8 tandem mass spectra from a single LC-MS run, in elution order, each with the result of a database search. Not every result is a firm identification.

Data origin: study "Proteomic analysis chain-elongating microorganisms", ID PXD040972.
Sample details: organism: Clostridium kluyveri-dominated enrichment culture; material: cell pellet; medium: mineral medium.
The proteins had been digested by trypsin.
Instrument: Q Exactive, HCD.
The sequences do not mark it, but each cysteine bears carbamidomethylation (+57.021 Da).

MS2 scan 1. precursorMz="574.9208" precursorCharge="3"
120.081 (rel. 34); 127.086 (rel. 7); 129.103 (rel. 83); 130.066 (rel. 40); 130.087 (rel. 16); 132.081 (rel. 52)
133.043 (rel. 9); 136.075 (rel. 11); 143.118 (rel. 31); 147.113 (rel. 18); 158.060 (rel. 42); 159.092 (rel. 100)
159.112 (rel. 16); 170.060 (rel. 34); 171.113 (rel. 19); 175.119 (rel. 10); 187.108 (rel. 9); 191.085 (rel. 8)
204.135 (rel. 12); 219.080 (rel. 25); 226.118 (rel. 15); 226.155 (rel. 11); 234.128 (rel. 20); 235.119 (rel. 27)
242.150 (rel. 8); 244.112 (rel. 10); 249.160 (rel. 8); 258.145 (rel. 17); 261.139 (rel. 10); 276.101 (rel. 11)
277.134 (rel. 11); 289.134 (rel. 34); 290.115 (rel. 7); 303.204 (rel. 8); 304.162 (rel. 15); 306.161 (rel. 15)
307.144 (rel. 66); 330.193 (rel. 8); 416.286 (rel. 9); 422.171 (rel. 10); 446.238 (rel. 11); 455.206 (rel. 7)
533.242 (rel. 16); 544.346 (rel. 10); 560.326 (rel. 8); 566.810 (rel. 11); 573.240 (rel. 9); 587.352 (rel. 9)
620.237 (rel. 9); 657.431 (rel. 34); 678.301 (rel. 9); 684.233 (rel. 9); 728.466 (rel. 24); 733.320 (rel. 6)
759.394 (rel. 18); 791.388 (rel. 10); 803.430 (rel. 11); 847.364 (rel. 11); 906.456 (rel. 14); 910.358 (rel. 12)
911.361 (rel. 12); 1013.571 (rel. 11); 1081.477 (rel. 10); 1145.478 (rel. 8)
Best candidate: WFDKPHNLM[Oxidation]DDCK picked at isotope +1
P(correct): 99%
Chemical formula: C75H108N20O23S2
Explained intensity: 39%
Peak labels: {"159.092": "immonium W", "129.103": "y1-H2O", "307.144": "y2", "289.134": "y2-H2O", "120.081": "immonium F", "147.113": "y1", "130.087": "y1-NH3", "306.161": "a2", "911.361": "y7", "847.364": "y7-CH4SO", "1081.477": "y9-CH4SO", "422.171": "y3", "684.233": "y5", "133.043": "immonium C(cam)", "573.240": "y9++", "620.237": "y5-CH4SO", "1145.478": "y9", "290.115": "y2-NH3", "733.320": "y6-CH4SO"}

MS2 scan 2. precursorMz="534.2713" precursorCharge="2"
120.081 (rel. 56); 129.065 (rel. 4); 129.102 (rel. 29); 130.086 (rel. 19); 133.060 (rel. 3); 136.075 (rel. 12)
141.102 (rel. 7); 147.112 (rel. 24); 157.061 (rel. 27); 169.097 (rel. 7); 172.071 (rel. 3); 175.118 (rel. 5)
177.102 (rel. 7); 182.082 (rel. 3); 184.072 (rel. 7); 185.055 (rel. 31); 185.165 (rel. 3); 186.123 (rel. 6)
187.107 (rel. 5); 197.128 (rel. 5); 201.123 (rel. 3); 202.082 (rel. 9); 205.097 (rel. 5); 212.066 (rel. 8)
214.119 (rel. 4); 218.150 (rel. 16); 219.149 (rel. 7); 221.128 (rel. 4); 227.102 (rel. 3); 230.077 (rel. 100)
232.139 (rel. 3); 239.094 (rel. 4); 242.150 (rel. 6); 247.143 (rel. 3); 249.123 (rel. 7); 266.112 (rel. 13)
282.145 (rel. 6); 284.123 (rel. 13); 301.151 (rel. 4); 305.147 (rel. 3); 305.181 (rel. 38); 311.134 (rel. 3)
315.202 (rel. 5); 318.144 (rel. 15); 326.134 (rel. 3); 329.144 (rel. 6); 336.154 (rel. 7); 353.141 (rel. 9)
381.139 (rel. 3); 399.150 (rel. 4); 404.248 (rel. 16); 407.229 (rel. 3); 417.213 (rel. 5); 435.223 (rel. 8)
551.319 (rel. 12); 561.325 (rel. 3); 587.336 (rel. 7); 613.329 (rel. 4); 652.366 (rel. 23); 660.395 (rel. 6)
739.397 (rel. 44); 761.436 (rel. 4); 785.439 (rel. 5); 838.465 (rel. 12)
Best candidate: NN[Deamidated]VSTFVSAK
P(correct): 60%
Other candidates: N[Deamidated]NVSTFVSAK (35%)
Too few site-determining ions to place the modification firmly.
Peak labels (first sequence): {"230.077": "b2", "120.081": "immonium F", "739.397": "y7", "305.181": "y3", "129.102": "y1-H2O", "147.112": "y1", "652.366": "y6", "130.086": "y1-NH3", "218.150": "y2", "404.248": "y4", "318.144": "internal STF-H2O", "551.319": "y5", "838.465": "y8", "202.082": "a2", "212.066": "b2-H2O", "435.223": "internal VSTF", "169.097": "internal VS-H2O", "219.149": "internal FV-CO", "249.123": "internal TF", "336.154": "internal STF", "329.144": "b3", "187.107": "internal VS", "399.150": "b4-NH3", "301.151": "a3", "221.128": "internal TF-CO", "201.123": "y2-NH3", "247.143": "internal FV", "311.134": "b3-H2O"}

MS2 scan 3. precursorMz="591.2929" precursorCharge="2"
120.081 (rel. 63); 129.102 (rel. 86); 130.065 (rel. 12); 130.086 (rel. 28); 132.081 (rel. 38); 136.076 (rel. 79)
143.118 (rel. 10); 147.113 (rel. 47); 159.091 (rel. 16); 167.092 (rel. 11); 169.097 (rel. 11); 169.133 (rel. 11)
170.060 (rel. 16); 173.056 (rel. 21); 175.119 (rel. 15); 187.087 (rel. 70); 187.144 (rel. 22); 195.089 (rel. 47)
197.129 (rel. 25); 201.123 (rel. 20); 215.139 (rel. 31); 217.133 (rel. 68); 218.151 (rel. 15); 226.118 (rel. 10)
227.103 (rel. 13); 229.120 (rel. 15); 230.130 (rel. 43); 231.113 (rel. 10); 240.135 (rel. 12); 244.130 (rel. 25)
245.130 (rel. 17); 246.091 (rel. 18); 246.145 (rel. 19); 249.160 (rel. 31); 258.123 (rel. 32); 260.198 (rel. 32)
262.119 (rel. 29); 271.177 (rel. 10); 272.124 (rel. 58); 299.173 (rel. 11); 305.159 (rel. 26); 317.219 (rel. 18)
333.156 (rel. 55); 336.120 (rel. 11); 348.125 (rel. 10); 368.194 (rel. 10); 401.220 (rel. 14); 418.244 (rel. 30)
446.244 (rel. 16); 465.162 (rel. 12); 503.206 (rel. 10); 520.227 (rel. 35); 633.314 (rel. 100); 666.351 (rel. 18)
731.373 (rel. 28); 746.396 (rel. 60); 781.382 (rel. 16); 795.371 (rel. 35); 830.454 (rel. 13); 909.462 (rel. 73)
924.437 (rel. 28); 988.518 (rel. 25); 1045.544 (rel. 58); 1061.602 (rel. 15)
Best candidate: DGVYIINCAR picked at isotope +1
P(correct): 99%
Chemical formula: C50H81N15O16S
Explained intensity: 25%
Peak labels: {"633.314": "y5", "136.076": "immonium Y", "909.462": "y7", "746.396": "y6", "272.124": "b3", "520.227": "y4", "244.130": "a3", "173.056": "b2", "175.119": "y1", "503.206": "y4-NH3"}

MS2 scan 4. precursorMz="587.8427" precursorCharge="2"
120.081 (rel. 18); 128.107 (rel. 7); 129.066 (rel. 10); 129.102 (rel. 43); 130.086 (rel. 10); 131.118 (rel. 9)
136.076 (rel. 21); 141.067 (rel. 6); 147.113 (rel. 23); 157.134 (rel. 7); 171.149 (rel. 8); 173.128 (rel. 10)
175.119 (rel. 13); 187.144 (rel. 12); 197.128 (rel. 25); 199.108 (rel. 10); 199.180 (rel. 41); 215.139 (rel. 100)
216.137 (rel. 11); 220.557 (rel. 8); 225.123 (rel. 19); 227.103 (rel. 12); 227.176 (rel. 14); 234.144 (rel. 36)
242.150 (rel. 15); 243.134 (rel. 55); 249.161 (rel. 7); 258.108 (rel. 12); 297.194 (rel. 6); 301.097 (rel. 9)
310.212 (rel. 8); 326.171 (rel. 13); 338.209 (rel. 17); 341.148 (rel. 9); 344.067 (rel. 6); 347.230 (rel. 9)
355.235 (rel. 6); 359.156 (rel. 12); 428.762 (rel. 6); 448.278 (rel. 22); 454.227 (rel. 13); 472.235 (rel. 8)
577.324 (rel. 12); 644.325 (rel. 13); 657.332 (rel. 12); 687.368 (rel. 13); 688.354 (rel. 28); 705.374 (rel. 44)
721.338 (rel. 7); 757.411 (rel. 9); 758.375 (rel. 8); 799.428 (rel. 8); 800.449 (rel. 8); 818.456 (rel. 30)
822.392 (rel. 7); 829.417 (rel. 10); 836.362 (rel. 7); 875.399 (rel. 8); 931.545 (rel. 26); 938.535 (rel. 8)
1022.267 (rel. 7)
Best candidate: ELLIQETISK picked at isotope +1
P(correct): 99%
Chemical formula: C52H92N12O18
Explained intensity: 63%
Peak labels: {"215.139": "a2", "243.134": "b2", "705.374": "y6", "129.102": "y1-H2O", "199.180": "internal LL-CO", "234.144": "y2", "818.456": "y7", "688.354": "y6-NH3", "931.545": "y8", "147.113": "y1", "448.278": "y4", "225.123": "b2-H2O", "338.209": "b3-H2O", "242.150": "internal IQ", "227.176": "internal LL", "687.368": "y6-H2O", "359.156": "internal QET", "258.108": "internal QE", "577.324": "y5", "216.137": "y2-H2O", "130.086": "y1-NH3", "347.230": "y3", "341.148": "internal QET-H2O", "800.449": "y7-H2O", "355.235": "internal LIQ"}

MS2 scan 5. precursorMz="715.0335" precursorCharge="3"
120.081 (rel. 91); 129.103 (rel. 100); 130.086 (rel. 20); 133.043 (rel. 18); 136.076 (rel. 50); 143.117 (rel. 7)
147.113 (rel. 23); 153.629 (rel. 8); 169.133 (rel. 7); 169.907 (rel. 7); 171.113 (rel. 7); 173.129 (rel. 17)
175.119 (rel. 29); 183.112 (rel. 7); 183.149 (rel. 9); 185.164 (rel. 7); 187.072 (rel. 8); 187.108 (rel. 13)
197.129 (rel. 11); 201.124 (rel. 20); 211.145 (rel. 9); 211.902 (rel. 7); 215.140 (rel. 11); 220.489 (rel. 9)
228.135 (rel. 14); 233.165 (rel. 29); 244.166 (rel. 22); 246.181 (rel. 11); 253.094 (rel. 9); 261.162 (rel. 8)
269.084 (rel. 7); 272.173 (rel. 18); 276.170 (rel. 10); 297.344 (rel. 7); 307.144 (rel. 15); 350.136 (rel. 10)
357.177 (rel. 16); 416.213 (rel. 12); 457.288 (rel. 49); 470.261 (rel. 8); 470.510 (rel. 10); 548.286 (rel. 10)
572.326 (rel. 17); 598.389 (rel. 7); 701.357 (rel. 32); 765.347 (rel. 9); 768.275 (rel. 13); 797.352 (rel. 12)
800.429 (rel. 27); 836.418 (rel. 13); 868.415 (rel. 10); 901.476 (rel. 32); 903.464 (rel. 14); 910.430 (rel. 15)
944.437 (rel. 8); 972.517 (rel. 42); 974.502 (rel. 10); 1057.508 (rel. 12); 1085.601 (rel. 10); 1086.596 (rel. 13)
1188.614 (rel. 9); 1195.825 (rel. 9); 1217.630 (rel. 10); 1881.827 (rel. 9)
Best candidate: IFKEN[Deamidated]GYGFLATVEDGKPR picked at isotope +1
P(correct): 90%
Chemical formula: C98H148N24O30
Explained intensity: 49%
Peak labels: {"120.081": "immonium F", "136.076": "immonium Y", "457.288": "y4", "972.517": "y9", "701.357": "y6", "901.476": "y8", "175.119": "y1", "233.165": "a2", "800.429": "y7", "201.124": "internal TV", "272.173": "y2", "173.129": "internal TV-CO", "572.326": "y5", "910.430": "b8", "1086.596": "y10 isotope", "1057.508": "b9", "868.415": "y16-H2O++", "276.170": "internal FK", "1085.601": "y10", "261.162": "b2", "183.112": "internal TV-H2O"}

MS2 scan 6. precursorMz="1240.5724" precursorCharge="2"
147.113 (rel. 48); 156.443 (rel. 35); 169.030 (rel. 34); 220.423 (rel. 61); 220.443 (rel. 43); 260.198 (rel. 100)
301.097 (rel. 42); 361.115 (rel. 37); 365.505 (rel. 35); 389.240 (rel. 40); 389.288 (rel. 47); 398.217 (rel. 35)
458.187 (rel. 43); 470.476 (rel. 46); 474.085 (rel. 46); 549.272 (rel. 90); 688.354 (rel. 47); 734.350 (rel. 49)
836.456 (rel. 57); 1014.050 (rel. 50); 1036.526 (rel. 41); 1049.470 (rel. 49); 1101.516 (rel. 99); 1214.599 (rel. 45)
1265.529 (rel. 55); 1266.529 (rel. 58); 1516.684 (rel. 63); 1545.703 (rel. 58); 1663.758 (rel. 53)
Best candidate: VTN[Deamidated]TSALEFHIDTDEANACEIK picked at isotope +1
P(correct): 90%
Chemical formula: C104H163N27O41S
Explained intensity: 51%
Peak labels: {"260.198": "y2", "1101.516": "b10", "549.272": "y4", "1266.529": "y11 isotope", "1545.703": "b14", "1265.529": "y11", "1049.470": "y9", "734.350": "y6", "147.113": "y1", "688.354": "b7", "1214.599": "b11", "389.240": "y3", "398.217": "internal FHI"}

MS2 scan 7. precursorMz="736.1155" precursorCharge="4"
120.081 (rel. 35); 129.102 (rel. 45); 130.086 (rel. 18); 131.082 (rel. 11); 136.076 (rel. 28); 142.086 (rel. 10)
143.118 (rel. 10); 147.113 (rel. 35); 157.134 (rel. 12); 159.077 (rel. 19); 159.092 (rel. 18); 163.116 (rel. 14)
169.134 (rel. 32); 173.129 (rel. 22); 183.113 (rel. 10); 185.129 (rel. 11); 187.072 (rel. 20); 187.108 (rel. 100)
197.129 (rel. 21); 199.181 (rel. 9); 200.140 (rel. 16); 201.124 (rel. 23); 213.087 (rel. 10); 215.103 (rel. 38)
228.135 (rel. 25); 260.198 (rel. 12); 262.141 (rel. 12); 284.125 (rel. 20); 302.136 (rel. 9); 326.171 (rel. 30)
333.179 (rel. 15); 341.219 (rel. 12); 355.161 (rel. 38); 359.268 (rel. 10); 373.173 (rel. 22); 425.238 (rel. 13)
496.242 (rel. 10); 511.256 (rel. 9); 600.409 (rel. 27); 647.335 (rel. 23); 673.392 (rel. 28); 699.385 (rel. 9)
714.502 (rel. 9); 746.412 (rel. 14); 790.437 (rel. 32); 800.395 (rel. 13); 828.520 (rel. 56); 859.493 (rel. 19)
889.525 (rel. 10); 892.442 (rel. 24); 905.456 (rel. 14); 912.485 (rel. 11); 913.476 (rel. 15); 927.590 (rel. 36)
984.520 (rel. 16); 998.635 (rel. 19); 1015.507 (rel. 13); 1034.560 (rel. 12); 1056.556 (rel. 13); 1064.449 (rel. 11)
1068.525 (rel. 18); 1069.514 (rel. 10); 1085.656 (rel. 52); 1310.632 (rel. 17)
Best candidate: ISGGDNRFDTNLNILNQYDSELKADK picked at isotope +1
P(correct): 85%
Other candidates: another sequence or form (15%)
Chemical formula: C125H198N36O46
Explained intensity: 25%
Peak labels: {"129.102": "y1-H2O", "147.113": "y1", "120.081": "immonium F", "790.437": "y7", "136.076": "immonium Y", "201.124": "b2", "173.129": "a2", "1068.525": "y9", "130.086": "y1-NH3", "1310.632": "y11", "333.179": "y3", "905.456": "y8", "262.141": "y2", "341.219": "internal LNI", "183.113": "b2-H2O"}

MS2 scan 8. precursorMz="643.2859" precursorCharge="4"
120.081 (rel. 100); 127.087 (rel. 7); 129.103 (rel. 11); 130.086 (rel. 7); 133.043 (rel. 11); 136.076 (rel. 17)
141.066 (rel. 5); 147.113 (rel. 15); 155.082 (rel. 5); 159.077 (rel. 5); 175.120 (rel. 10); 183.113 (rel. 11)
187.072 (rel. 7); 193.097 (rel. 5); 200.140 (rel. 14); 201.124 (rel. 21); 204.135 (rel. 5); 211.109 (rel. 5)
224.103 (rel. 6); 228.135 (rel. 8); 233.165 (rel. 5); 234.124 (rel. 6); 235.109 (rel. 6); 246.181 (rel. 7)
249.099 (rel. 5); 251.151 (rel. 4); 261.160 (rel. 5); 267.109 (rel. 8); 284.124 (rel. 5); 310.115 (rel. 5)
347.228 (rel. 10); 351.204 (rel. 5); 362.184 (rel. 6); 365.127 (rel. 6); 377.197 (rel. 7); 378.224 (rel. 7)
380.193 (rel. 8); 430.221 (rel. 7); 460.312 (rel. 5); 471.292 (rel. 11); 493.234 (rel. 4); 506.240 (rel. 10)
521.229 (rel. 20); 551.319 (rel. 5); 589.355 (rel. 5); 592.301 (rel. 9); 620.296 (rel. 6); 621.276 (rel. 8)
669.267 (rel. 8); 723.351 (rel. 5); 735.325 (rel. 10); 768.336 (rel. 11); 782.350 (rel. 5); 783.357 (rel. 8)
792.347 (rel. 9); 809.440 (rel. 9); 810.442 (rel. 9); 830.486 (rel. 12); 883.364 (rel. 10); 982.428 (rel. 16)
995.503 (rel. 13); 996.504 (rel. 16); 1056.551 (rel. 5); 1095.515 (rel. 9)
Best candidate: FGCVDGPEFDGHLVDFDEAMRR picked at isotope +1
P(correct): 35%
Other candidates: another sequence or form (65%)
Peak labels: {"120.081": "immonium F", "133.043": "immonium C(cam)", "175.120": "y1", "365.127": "b3", "723.351": "y12++"}